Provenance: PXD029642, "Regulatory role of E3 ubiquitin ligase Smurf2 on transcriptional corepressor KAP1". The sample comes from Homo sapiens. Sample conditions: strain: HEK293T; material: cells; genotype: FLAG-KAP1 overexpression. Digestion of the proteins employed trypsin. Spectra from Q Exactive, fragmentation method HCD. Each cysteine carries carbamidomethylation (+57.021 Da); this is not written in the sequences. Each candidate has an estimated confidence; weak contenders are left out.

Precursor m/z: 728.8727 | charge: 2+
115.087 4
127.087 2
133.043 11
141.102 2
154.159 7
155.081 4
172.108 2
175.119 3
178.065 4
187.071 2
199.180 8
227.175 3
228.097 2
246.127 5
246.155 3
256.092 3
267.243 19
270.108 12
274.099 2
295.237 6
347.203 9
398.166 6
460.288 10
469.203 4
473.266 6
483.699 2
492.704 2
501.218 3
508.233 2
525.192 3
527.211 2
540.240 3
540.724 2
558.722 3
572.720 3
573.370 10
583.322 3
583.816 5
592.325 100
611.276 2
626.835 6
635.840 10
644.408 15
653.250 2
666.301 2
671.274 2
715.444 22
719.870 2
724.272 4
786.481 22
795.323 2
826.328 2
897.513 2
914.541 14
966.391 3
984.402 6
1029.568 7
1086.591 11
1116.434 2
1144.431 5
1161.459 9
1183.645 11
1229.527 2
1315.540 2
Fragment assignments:
592.33: y12++
715.44: y7+
786.48: y8+
644.41: y6+
914.54: y9+
270.11: internal PGD
1086.59: y11+
1183.65: y12+
460.29: y4+
635.84: y13++
573.37: y5+
347.20: y3+
199.18: internal LL-CO
1029.57: y10+
398.17: internal PGDQ
626.84: y13-H2O++
583.82: y12-NH3++
469.20: internal PGDQA
155.08: internal PG
175.12: y1+
246.16: y2+
540.24: internal PGDQAA
256.09: b3-H2O+
227.18: internal LL
583.32: y12-H2O++
525.19: b6-H2O+
274.10: b3+
187.07: b2+
653.25: b7-H2O+
795.32: b9-H2O+
127.09: internal PG-CO
897.51: y9-NH3+
719.87: p-H2O++
Top candidate: EGSPGDQAAALLTAR - 0.99
Mods: none; Elemental formula: C60H101N19O23; Calculated monoisotopic mass: 1455.7318 Da; Intensity explained: 71%; Protein match: Isoform 2 of Zinc finger protein 655 (ZNF655, Q8N720-2); Position in protein: 58-72; Residues whose order the peaks leave open: E1-G2